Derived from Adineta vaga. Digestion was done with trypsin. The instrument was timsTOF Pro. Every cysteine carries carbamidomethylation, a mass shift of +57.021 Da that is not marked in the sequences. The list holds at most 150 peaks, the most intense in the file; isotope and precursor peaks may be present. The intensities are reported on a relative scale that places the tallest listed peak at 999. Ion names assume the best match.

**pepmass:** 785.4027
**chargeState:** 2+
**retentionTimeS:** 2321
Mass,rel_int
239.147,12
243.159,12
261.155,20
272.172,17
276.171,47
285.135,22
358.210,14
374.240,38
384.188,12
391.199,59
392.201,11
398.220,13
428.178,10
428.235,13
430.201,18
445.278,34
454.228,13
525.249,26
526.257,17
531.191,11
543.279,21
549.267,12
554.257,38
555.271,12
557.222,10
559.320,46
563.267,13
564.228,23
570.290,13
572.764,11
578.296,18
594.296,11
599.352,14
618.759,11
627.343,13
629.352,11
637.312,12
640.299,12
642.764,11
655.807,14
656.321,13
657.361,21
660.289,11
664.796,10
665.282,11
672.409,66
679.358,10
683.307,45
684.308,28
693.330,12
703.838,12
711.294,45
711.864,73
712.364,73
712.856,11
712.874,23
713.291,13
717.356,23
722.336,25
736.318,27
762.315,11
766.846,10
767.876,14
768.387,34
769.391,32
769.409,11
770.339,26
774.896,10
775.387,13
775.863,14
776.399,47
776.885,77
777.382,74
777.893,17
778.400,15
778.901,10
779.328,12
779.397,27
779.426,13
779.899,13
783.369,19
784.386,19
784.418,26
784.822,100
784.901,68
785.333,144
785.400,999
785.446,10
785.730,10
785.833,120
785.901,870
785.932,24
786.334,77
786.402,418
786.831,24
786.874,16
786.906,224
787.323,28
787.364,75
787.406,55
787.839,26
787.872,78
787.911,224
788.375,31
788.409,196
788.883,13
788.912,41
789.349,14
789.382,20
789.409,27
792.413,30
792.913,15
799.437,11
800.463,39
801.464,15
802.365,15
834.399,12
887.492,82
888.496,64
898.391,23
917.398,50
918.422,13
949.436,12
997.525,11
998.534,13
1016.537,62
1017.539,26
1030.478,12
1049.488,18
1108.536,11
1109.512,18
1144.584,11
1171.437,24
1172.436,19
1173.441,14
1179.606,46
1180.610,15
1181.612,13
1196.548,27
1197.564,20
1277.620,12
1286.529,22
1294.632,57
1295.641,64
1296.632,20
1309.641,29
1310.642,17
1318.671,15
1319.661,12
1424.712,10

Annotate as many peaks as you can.
261.155 = y2+ +NK | 374.240 = y3+ +L | 445.278 = y4+ +A | 559.320 = y5+ +N | 672.409 = y6+ +L | 800.463 = y7+ +Q | 887.492 = y8+ +S | 1016.537 = y9+ +E | 1179.606 = y10+ +Y | 1294.632 = y11+ +D | 711.864 = y12++ +K | 276.171 = b2+ +FK | 391.199 = b3+ +D | 554.257 = b4+ +Y | 683.307 = b5+ +E | 770.339 = b6+ +S | 898.391 = b7+ +Q | 563.267 = b9++ +LN | 1196.548 = b10+ +A | 1309.641 = b11+ +L | 998.534 = y9-H2O+ | 1277.620 = y11-NH3+ | 665.282 = b5-H2O+ | 703.838 = b12-NH3++ | 776.399 = precursor-H2O++ | 776.885 = precursor-NH3++ | 785.400 = precursor++ | 392.201 = b3+ iso1 | 684.308 = b5+ iso1 | 712.364 = y12++ iso1 | 777.382 = precursor-NH3++ iso1 | 801.464 = y7+ iso1 | 888.496 = y8+ iso1 | 1017.539 = y9+ iso1 | 1180.610 = y10+ iso1 | 1181.612 = y10+ iso2 | 1295.641 = y11+ iso1 | 1310.642 = b11+ iso1

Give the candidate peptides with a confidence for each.
FKDYESQLNALNK (99%)

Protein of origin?
RRM domain-containing protein (EDS130_LOCUS24231, A0A814V588, Adineta ricciae), residues 135 to 147; the same sequence is also encoded elsewhere (other genes: 6).